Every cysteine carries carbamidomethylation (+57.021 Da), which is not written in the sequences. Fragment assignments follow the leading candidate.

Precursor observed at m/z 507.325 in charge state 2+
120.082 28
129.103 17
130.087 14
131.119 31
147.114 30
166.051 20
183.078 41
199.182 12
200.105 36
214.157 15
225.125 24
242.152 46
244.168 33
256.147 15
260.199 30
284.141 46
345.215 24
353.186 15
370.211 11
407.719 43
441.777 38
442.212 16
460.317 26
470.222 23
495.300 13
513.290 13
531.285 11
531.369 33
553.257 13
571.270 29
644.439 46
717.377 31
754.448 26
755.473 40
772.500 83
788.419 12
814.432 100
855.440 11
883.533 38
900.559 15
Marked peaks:
| m/z | ion |
|---|---|
| 129.103 | y1-H2O+ |
| 130.087 | y1-NH3+ |
| 147.114 | y1+ |
| 214.157 | a2+ |
| 225.125 | b2-NH3+ |
| 242.152 | b2+ |
| 260.199 | y2+ |
| 353.186 | b3-NH3+ |
| 370.211 | b3+ |
| 441.777 | y8-H2O++ |
| 460.317 | y4+ |
| 644.439 | y6+ |
| 754.448 | b7+ |
| 755.473 | y7-NH3+ |
| 772.500 | y7+ |
| 883.533 | y8-NH3+ |
| 900.559 | y8+ |
Assignment: IQQLASIIK
Est. probability: 99%
Runners-up: none found
Modifications: none | Calculated monoisotopic mass: 1012.6281 Da | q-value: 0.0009 | Order not fixed by the main ion series: L4-A5, S6-I7

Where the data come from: Protease for the digest: trypsin. Instrument used: Orbitrap Fusion Lumos. Fragmentation used: HCD.